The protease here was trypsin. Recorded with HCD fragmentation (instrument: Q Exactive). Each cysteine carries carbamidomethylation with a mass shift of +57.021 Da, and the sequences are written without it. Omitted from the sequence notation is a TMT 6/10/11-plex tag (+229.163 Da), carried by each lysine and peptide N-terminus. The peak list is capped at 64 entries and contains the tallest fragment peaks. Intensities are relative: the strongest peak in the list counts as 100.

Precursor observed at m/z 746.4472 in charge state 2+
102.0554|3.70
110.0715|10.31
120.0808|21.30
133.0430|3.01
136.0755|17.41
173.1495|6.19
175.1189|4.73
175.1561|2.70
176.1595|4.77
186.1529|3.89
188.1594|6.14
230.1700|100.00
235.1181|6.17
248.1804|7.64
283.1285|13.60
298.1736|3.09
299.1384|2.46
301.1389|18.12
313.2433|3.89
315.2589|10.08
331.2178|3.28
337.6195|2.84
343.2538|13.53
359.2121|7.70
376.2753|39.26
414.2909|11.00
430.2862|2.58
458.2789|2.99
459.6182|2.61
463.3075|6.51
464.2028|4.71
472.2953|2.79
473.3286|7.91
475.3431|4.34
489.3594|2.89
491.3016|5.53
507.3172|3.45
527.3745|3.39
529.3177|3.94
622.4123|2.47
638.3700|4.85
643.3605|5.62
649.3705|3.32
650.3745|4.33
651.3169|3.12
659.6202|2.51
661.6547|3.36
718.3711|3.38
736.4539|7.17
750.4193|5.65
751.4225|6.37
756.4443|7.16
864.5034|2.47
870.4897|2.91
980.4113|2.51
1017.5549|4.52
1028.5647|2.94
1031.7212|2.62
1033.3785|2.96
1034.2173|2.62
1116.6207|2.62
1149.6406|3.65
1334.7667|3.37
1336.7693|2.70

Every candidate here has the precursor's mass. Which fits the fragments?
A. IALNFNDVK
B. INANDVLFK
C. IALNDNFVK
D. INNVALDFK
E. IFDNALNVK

C, IALNDNFVK. Matching the b and y ions to the spectrum gives 8 for A, 4 for B, 12 for C, 5 for D and 6 for E.

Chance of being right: 0.99
Interpreted peaks:
- cleaved tag, 230.17
- y(1), 376.28
- Imm-F, 120.08
- b(1), 343.25
- b(2), 414.29
- a(1), 315.26
- y(4), 736.45
- b(5), 756.44
- b(7), 1017.55
- y(2), 475.34
- y(8), 1149.64
- b(3), 527.37
- b(6), 870.49
- b(8), 1116.62
- y(3), 622.41